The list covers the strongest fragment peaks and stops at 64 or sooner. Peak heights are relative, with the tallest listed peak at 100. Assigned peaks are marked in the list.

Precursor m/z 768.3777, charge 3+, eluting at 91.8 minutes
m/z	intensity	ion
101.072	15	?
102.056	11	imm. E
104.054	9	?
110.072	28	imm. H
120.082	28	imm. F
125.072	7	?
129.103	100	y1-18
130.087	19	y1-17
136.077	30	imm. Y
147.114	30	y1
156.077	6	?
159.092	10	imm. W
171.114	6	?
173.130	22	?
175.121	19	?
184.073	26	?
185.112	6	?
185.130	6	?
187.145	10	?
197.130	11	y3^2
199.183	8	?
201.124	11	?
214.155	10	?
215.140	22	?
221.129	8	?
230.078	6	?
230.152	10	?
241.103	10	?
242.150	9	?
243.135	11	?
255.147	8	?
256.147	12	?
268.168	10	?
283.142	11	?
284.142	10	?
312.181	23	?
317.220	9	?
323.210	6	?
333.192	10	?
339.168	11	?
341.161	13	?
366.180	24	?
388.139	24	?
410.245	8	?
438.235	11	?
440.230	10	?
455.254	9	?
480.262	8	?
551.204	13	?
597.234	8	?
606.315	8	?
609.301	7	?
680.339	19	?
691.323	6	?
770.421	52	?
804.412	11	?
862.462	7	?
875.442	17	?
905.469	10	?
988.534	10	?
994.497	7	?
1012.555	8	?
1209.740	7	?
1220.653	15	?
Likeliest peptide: KYPWGVIEVDNENHNDFVK - 60%
Neutral mass: 2302.111 Da

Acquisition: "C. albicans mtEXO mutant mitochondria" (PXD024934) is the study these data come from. Sampled organism(s): Candida albicans. Sample details: material: isolated mitochondria; extract: FASP trypsin digest. Proteolytic enzyme: trypsin. Mass spectrometer: LTQ Orbitrap Elite. Fragmentation method: HCD.